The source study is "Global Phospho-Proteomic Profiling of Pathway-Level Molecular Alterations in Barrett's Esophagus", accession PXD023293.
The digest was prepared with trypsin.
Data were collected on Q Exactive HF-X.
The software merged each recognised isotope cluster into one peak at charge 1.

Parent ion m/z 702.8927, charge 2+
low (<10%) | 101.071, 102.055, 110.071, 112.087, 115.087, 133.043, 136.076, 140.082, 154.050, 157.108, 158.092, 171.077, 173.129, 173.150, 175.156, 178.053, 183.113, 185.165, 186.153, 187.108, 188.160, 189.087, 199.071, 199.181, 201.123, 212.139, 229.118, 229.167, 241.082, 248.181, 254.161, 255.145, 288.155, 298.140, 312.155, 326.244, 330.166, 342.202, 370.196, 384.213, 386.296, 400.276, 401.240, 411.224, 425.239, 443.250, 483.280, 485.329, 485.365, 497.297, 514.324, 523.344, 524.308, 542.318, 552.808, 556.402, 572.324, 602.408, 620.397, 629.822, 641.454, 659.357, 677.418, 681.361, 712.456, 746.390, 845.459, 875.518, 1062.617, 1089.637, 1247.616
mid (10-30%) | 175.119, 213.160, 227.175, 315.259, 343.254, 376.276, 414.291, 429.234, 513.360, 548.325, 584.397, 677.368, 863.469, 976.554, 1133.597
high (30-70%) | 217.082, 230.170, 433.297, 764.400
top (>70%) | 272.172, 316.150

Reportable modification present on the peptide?
Yes, the peptide is modified: a TMT 6/10/11-plex tag on K11.

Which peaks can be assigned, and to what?
316.150 [b3]; 217.082 [b2]; 764.400 [y5]; 433.297 [y2]; 230.170 [tag ion]; 863.469 [y6]; 429.234 [b4]; 548.325 [y3]; 213.160 [internal-VL]; 677.368 [y4]; 976.554 [y7]; 376.276 [y1]; 227.175 [internal-LL]; 189.087 [a2]; 185.165 [internal-VL-CO]; 298.140 [b3-H2O]; 411.224 [b4-H2O]; 199.181 [internal-LL-CO]; 401.240 [a4]; 326.244 [internal-VLL]; 288.155 [a3]; 542.318 [b5]; 201.123 [internal-EV-CO]; 746.390 [y5-H2O]; 229.118 [internal-EV]; 514.324 [a5]; 1089.637 [y8]; 524.308 [b5-H2O]; 102.055 [Imm-E]; 845.459 [y6-H2O]; 187.108 [internal-VS]; 659.357 [y4-H2O]; 342.202 [internal-EVL]; 199.071 [b2-H2O]

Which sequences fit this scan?
SEVLLVSEDGK(+229.16), probability 99%

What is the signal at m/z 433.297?
mz=433.297; ion=y2; description=the last 2 residues (GK), charge 1+

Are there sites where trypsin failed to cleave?
No.

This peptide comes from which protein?
N-acetyl-D-glucosamine kinase (NAGK, Q9UJ70), residues 15 to 25.

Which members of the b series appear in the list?
b2, b3, b4 and b5.